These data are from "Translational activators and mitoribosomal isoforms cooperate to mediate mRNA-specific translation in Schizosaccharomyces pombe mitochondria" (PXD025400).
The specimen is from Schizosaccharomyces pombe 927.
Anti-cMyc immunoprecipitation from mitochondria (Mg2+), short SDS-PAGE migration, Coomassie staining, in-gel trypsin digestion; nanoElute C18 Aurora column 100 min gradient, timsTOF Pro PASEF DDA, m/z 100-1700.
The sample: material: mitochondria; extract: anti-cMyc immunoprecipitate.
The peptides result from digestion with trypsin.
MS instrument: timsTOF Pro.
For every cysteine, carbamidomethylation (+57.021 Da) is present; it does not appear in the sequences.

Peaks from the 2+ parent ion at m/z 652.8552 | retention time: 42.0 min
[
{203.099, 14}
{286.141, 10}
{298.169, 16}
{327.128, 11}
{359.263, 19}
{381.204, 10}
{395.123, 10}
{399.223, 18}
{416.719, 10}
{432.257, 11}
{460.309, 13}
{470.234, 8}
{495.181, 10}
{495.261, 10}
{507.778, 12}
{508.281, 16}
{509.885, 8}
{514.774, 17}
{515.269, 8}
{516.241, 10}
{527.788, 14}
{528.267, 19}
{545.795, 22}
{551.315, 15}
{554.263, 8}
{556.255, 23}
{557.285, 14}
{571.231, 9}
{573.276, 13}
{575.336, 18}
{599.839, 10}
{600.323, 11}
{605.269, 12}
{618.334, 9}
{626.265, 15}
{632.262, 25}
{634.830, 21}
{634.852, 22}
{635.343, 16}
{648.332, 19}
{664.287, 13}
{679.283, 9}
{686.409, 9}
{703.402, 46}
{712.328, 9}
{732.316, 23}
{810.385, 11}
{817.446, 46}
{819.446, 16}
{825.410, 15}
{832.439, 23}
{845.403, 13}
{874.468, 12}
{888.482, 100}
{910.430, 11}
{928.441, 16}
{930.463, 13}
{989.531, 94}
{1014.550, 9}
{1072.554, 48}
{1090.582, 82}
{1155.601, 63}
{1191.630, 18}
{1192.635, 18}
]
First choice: ITTTANQDTIVK
Estimated confidence: 0.99
Mods: none | Molecular formula: C55H97N15O21 | Precursor error: -1.9 ppm | Intensity explained: 46% | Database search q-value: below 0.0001 | Protein match: Superoxide dismutase [Mn], mitochondrial (sod2, Q9UQX0) | Precursor neutral mass: 1303.696 Da | Order not shown by the fragments: I10-K12
Fragment annotation:
359.263  y3
460.309  y4
575.336  y5
703.402  y6
817.446  y7
888.482  y8
989.531  y9
495.261  y9²⁺
1090.582  y10
545.795  y10²⁺
1191.630  y11
845.403  b8
1072.554  y10-H2O
399.223  b4-H2O
928.441  b9-H2O
1192.635  y11+i